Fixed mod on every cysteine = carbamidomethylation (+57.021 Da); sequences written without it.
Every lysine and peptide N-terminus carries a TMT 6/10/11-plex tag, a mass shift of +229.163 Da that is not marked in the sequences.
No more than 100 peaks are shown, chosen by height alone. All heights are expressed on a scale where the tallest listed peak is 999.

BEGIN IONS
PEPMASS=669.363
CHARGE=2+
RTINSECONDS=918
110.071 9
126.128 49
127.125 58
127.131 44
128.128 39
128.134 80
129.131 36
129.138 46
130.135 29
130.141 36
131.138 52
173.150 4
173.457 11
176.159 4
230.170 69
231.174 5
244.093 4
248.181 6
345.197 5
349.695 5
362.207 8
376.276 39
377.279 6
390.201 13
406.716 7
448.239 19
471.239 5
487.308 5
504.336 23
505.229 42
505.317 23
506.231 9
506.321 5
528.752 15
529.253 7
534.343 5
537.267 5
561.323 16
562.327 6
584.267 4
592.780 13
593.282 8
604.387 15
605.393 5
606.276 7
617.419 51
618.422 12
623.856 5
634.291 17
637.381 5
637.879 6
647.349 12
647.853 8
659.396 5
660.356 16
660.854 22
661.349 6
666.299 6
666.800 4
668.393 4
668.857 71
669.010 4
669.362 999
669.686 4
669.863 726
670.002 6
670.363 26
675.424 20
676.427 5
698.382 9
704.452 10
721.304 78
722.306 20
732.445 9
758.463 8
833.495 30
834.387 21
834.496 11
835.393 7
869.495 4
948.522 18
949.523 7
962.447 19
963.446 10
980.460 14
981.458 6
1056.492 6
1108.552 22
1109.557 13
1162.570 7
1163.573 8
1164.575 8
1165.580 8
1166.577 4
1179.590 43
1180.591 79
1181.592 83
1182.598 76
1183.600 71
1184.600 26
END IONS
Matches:
1. CDTDIQK, confident, 99%
Modified residues: only the fixed ones
Molecular formula: C50[13C]8H98N12[15N]2O19S
Monoisotopic mass: 1336.7062 Da
Species: Homo sapiens
Stretches of unproven order: none
Ions assigned: reporter (126.128) | reporter (127.125) | reporter (127.131) | reporter (128.128) | reporter (128.134) | reporter (129.131) | reporter (129.138) | reporter (130.135) | reporter (130.141) | reporter (131.138) | intact tag (230.170) | intact tag 13C (231.174) | a1 (362.207) | y1 (376.276) | y1 13C (377.279) | b1 (390.201) | y2-NH3 (487.308) | y2 (504.336) | b2 (505.229) | b2 13C (506.231) | b3 (606.276) | y3 (617.419) | y3 13C (618.422) | precursor-H2O++ (660.356) | precursor-NH3++ (660.854) | precursor-NH3++ 13C (661.349) | precursor++ (669.362) | precursor++ 13C (669.863) | precursor++ 13C2 (670.363) | b4 (721.304) | b4 13C (722.306) | y4 (732.445) | y5 (833.495) | b5 (834.387) | y5 13C (834.496) | b5 13C (835.393) | y6 (948.522) | y6 13C (949.523) | b6 (962.447) | b6 13C (963.446)

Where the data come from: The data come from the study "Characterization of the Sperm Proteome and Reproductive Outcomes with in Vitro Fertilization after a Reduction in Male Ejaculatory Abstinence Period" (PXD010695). The analysed material came from Homo sapiens. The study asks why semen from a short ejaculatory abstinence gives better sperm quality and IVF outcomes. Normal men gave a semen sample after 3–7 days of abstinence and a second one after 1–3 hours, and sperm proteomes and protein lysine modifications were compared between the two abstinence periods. The sample: material: sperm from semen; clinical group: normal. Peptides were generated by digestion with trypsin. Instrument used: Orbitrap Fusion. Fragmentation used: HCD.